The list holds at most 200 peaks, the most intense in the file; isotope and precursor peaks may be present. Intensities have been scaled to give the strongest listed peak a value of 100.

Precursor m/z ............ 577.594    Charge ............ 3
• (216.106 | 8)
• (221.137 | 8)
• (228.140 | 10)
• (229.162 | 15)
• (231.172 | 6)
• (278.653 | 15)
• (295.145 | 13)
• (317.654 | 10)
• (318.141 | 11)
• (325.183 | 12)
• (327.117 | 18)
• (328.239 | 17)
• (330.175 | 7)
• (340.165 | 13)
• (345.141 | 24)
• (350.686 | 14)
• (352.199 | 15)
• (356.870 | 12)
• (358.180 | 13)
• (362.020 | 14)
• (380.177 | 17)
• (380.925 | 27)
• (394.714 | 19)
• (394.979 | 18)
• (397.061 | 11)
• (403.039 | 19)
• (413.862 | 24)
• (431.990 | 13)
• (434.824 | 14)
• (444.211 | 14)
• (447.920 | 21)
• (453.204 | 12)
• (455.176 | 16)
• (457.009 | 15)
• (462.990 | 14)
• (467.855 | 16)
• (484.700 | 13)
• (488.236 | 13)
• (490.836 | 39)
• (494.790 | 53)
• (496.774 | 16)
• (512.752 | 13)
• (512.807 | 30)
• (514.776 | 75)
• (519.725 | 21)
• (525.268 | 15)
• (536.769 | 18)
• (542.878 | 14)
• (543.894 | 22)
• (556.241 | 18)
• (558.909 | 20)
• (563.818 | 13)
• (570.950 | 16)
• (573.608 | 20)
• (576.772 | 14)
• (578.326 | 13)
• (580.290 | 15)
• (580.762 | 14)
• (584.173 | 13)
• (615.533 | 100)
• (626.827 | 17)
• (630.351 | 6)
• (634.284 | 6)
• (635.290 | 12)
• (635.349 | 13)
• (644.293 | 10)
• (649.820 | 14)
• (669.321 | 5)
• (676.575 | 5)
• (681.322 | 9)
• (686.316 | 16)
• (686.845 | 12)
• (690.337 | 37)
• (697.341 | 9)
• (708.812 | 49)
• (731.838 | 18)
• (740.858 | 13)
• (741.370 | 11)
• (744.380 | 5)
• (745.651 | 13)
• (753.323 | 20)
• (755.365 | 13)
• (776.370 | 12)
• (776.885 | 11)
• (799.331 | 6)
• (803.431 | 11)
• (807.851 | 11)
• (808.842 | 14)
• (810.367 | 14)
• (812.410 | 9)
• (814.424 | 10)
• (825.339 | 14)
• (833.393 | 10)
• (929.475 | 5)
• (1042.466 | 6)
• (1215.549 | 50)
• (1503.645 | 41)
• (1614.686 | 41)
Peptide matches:
* VQSEGATDTSC[Carbamidomethyl]YKER - fairly confident, 90%
Elemental formula: C69H111N21O29S | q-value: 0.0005 | Precursor neutral mass: 1729.760 Da | Stretches of unproven order: V1-Q2, G5-S10, C11-R15
Assigned peaks:
b2: 228.140
b4: 444.211
y11-18(2+): 635.290
y11(2+): 644.293
y12(2+): 708.812
y5: 755.365
y14-17(2+): 807.851
y13: 1503.645
y14-17: 1614.686

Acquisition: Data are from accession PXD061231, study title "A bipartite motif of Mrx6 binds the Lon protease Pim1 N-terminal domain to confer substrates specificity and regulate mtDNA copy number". The sample derives from Saccharomyces cerevisiae. The digest was prepared with trypsin. Data were collected on impact II. Peaks come from MaxQuant's processed lists, in which most multiply charged fragments are given as 1+.